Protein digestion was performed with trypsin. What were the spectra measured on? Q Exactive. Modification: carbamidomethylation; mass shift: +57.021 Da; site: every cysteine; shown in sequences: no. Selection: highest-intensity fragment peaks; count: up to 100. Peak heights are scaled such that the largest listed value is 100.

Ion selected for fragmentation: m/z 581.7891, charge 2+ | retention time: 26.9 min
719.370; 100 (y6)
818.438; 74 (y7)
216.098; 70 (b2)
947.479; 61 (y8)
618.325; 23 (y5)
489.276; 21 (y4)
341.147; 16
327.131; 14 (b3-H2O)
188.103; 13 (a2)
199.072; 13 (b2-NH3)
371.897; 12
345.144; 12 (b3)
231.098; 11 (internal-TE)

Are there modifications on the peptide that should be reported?
No modifications to list.

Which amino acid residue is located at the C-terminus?
Arginine (R).

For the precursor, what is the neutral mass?
M = (m/z − 1.00728) × 2 = 1161.564 Da.

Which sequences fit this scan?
{"NTEVTETVNR": "confident, 99%"}

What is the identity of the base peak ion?
The peak at m/z 719.370 is y6: the last 6 residues (TETVNR), charge 1+.

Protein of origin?
DNA-binding protein (THAPSDRAFT_34044, B8C3X0, Thalassiosira pseudonana), residues 160 to 169.

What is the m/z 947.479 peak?
Ion y8 is the peak at m/z 947.479: the last 8 residues (EVTETVNR), charge 1+.